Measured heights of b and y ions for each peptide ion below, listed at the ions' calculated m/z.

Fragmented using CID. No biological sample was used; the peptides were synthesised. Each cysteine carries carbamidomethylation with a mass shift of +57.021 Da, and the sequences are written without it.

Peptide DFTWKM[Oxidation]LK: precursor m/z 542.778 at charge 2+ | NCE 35
- 260.197	10 (y2)
- 263.103	18 (b2)
- 268.167	2 (y4^2)
- 361.207	6 (y5^2)
- 364.150	6 (b3)
- 407.232	14 (y3)
- 411.731	29 (y6^2)
- 413.184	7 (b6^2)
- 469.726	10 (b7^2)
- 485.265	100 (y7^2)
- 535.327	12 (y4)
- 550.230	4 (b4)
- 678.325	7 (b5)
- 721.407	28 (y5)
- 822.454	31 (y6)
- 825.360	7 (b6)
- 938.444	15 (b7)
- 969.523	1 (y7)

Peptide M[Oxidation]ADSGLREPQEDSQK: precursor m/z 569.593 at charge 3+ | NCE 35
- 181.605	1 (y3^2)
- 219.080	8 (b2)
- 239.119	1 (y4^2)
- 275.171	1 (y2)
- 334.107	5 (b3)
- 362.203	6 (y3)
- 374.176	1 (b7^2)
- 416.196	8 (y7^2)
- 421.139	4 (b4)
- 438.698	4 (b8^2)
- 477.230	3 (y4)
- 478.160	2 (b5)
- 480.717	1 (y8^2)
- 487.224	1 (b9^2)
- 551.253	5 (b10^2)
- 558.768	13 (y9^2)
- 591.244	1 (b6)
- 606.273	7 (y5)
- 615.310	11 (y10^2)
- 643.820	27 (y11^2)
- 673.288	3 (b12^2)
- 687.336	40 (y12^2)
- 716.804	2 (b13^2)
- 734.332	5 (y6)
- 744.850	100 (y13^2)
- 747.345	2 (b7)
- 780.368	24 (y14^2)
- 831.384	4 (y7)
- 876.388	3 (b8)
- 960.427	1 (y8)
- 973.441	1 (b9)
- 1101.499	1 (b10)
- 1229.612	1 (y10)
- 1230.542	1 (b11)
- 1345.569	1 (b12)
- 1432.601	1 (b13)

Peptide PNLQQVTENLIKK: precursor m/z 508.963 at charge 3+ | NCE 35
- 147.113	2 (y1)
- 212.103	14 (b2)
- 251.192	1 (y4^2)
- 275.208	5 (y2)
- 308.213	6 (y5^2)
- 325.187	8 (b3)
- 372.734	3 (y6^2)
- 388.292	9 (y3)
- 423.258	18 (y7^2)
- 453.246	13 (b4)
- 472.792	6 (y8^2)
- 501.376	4 (y4)
- 536.822	5 (y9^2)
- 581.304	28 (b5)
- 600.851	17 (y10^2)
- 615.419	15 (y5)
- 657.393	97 (y11^2)
- 680.373	12 (b6)
- 689.888	1 (b12^2)
- 714.414	100 (y12^2)
- 744.461	17 (y6)
- 781.420	4 (b7)
- 845.509	35 (y7)
- 910.463	2 (b8)
- 944.578	5 (y8)
- 1024.506	3 (b9)
- 1072.636	2 (y9)
- 1137.590	2 (b10)
- 1200.695	1 (y10)
- 1250.674	2 (b11)